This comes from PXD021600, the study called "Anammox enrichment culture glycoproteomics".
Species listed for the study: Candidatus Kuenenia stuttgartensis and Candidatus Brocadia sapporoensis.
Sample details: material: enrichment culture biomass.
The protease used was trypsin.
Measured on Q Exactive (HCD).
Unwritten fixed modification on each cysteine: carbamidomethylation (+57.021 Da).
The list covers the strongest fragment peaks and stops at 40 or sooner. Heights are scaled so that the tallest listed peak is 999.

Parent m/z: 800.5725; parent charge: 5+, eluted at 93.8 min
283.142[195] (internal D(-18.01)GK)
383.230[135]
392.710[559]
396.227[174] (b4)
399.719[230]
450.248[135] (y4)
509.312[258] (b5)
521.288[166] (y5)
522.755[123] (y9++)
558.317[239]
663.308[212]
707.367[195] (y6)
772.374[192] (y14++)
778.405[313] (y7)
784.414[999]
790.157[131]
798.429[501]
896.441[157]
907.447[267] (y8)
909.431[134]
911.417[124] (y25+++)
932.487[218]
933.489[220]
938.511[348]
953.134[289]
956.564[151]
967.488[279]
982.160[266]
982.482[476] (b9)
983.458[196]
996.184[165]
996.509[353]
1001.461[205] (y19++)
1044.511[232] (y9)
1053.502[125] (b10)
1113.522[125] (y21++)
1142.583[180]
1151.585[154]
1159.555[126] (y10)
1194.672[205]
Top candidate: ID(-18.01)GKLPNM(+15.99)DAVDYTLESHGQTGDVGDLDHEAWAFAGR
Chance of being right: 35%
Alternative assignments: other - 65%
Observed mass: 3997.826 Da